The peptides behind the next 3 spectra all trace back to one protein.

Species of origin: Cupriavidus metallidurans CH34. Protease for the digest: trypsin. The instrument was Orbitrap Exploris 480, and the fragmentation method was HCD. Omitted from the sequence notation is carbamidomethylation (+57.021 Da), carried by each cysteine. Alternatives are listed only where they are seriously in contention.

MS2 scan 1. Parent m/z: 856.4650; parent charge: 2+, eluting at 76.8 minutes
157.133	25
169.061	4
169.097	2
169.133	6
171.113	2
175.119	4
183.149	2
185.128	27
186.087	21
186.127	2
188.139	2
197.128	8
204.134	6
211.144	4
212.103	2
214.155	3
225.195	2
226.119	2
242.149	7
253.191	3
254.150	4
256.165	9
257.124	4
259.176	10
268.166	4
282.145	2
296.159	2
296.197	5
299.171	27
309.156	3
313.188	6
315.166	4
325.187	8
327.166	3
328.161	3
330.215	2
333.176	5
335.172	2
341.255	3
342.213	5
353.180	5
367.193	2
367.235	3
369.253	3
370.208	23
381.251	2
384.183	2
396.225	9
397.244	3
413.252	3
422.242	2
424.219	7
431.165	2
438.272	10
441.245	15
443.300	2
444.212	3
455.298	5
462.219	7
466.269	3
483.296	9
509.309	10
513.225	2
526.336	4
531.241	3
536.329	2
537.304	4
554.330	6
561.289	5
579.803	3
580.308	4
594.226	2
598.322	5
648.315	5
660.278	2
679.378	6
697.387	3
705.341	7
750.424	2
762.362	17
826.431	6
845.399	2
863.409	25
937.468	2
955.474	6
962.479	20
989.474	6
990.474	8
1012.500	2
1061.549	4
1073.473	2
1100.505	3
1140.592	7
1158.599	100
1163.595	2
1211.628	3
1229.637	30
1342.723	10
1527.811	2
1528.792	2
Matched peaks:
ion	m/z
a2	157.13
int(AP)	169.10
int(PV-28)	169.13
int(IG)	171.11
b2	185.13
int(GQ)	186.09
int(PV)	197.13
y2	204.13
a3	214.16
b3	242.15
int(APV)	268.17
int(PVV)	296.20
int(IGQ)	299.17
int(QLA)	313.19
y3-18	315.17
y3	333.18
a4	342.21
b4-17	353.18
int(APVV)	367.24
b4	370.21
int(LAPV)	381.25
int(PVVT)	397.24
y4-18	444.21
a5	455.30
y4	462.22
b5-17	466.27
b5	483.30
a6	526.34
b6-17	537.30
b6	554.33
y5	561.29
y12(2+)	579.80
y6	648.32
y7	705.34
y8	762.36
y9-18	845.40
y9	863.41
y10	962.48
y11	1061.55
y12-18	1140.59
y12	1158.60
y13-18	1211.63
y13	1229.64
y14	1342.72
y16	1527.81
Putative IDs:
1. AIGQLAPVVTGGSVEEGK	0.99

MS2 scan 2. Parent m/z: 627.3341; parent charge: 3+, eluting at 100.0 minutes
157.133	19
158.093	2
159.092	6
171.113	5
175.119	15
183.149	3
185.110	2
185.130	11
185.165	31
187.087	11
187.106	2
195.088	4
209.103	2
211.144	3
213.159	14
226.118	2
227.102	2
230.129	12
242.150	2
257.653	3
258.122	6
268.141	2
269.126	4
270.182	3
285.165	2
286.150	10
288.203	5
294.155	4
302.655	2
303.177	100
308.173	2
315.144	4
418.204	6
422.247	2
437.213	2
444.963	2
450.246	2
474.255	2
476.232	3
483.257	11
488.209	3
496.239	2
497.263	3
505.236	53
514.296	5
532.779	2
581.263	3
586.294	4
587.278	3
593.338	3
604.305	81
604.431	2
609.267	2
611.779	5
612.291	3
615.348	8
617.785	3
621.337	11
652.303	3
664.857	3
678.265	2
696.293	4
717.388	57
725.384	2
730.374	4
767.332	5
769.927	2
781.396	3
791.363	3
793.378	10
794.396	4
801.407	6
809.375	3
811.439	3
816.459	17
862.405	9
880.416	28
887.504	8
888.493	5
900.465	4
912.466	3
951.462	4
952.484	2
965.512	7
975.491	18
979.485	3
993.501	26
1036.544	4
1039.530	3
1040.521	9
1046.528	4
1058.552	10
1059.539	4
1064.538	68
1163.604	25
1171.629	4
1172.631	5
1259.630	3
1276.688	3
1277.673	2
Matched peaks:
ion	m/z
a2	157.13
y1-17	158.09
int(AV)	171.11
y1	175.12
b2	185.13
int(VL-28)	185.17
int(HG)	195.09
int(AH)	209.10
int(VL)	213.16
y2-18	285.17
y2-17	286.15
y5(2+)	302.66
y2	303.18
y3	418.20
int(LDAH)	437.21
y4-17	488.21
y4	505.24
y5-18	586.29
y5-17	587.28
a6	593.34
y5	604.31
b6	621.34
y6	717.39
b8	793.38
y7	816.46
b9-18	862.41
b9	880.42
b10-18	975.49
b10	993.50
a11	1036.54
b11-18	1046.53
b11	1064.54
b12	1163.60
b13	1276.69
Putative IDs:
1. ALLDAHGDSLAVLVSDQR	0.99

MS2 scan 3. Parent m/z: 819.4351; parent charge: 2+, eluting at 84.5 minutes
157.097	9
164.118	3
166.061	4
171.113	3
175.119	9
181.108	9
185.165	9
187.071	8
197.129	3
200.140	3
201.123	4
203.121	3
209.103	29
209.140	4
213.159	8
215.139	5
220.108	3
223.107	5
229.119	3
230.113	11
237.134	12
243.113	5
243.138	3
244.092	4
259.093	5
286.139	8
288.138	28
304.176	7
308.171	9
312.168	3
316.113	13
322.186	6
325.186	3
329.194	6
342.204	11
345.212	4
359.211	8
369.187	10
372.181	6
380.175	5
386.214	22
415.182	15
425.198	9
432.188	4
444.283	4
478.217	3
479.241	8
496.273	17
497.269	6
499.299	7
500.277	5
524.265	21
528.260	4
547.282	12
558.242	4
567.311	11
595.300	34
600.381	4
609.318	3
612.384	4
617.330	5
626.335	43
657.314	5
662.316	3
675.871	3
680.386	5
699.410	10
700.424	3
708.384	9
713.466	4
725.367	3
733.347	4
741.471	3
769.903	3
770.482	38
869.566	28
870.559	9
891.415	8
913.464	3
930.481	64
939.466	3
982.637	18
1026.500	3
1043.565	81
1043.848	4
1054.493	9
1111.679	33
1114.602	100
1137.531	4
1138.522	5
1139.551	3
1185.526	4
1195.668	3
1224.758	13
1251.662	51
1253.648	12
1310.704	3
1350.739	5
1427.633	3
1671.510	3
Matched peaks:
ion	m/z
b2	157.10
int(IG)	171.11
y1	175.12
int(HA-28)	181.11
int(SL)	201.12
int(HA)	209.10
int(VH-28)	209.14
int(VH)	237.13
b3	288.14
int(VHA)	308.17
y3-17	312.17
int(HAI)	322.19
int(IGPG)	325.19
y3	329.19
y4-17	369.19
y4	386.21
int(GMVH)	425.20
int(ICAS)	432.19
a5	496.27
y5	499.30
b5	524.27
a6	567.31
b6	595.30
y6	612.38
y12-18(2+)	617.33
y12(2+)	626.34
y13(2+)	675.87
y7	699.41
b7	708.38
y15(2+)	769.90
y9-17	913.46
y9	930.48
b9	939.47
b10	1026.50
y10	1043.57
y11	1114.60
y12	1251.66
y13	1350.74
Putative IDs:
1. VGMVHAICASLIGPGR	0.99
Apparently also in the isolation window: VGEEIEIVGIRPTVK/2 at m/z 819.97, with b3 286.14, b4 415.18, y4 444.28, y5 600.38, b6 657.31, y6 713.47, y9 982.64, y10 1111.68, b11 1195.67

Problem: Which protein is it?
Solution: Response regulaotr, CheY family belongs to the phcBSRQ operon that regulates phcA (phcQ, Q1LJ54).

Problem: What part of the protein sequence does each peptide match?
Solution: AIGQLAPVVTGGSVEEGK (29-46), ALLDAHGDSLAVLVSDQR (47-64), VGMVHAICASLIGPGR (157-172).

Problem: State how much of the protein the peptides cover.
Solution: 52 of 332 residues, which is 16%.